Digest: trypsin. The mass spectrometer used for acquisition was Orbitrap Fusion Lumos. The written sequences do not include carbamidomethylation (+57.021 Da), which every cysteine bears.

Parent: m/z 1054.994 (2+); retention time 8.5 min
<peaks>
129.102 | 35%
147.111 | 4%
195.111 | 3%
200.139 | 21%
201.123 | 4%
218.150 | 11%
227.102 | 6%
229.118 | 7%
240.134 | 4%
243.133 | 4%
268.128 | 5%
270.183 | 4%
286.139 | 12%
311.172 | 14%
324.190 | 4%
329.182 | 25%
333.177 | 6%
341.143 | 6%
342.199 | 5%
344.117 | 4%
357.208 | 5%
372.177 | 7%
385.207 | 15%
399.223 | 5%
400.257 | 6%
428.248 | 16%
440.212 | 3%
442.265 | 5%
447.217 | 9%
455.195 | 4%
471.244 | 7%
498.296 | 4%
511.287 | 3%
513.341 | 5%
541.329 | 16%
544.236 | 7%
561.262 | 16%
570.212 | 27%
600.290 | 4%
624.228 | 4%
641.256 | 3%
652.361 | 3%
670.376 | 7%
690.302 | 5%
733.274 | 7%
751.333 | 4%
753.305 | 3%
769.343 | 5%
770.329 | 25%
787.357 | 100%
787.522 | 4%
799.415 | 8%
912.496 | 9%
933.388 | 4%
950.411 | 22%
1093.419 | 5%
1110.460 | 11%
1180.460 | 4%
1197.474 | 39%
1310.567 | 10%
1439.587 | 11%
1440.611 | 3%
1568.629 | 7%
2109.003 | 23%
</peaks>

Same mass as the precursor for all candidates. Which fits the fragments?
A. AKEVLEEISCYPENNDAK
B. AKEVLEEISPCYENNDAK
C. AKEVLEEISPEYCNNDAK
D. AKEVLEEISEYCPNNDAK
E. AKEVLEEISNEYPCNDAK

Answer: A
How many b and y ions match? 20 for A, 18 for B, 17 for C, 17 for D and 16 for E.

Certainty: very strong
Explained peaks:
m/z 129.10: y1-H2O
m/z 147.11: y1
m/z 200.14: b2
m/z 201.12: y2-NH3
m/z 218.15: y2
m/z 227.10: int. PE
m/z 229.12: int. EV
m/z 243.13: int. LE
m/z 311.17: b3-H2O
m/z 324.19: int. EVL-H2O
m/z 329.18: b3
m/z 333.18: y3
m/z 341.14: int. PEN
m/z 342.20: int. EVL
m/z 344.12: int. NND
m/z 372.18: int. LEE
m/z 400.26: a4
m/z 428.25: b4
m/z 447.22: y4
m/z 471.24: int. EVLE
m/z 541.33: b5
m/z 544.24: y5-NH3
m/z 561.26: y5
m/z 570.21: int. PENND
m/z 652.36: b6-H2O
m/z 670.38: b6
m/z 690.30: y6
m/z 769.34: y7-H2O
m/z 770.33: y7-NH3
m/z 787.36: y7
m/z 799.42: b7
m/z 912.50: b8
m/z 933.39: y8-NH3
m/z 950.41: y8
m/z 1093.42: y9-NH3
m/z 1110.46: y9
m/z 1180.46: y10-NH3
m/z 1197.47: y10
m/z 1310.57: y11
m/z 1439.59: y12
m/z 1568.63: y13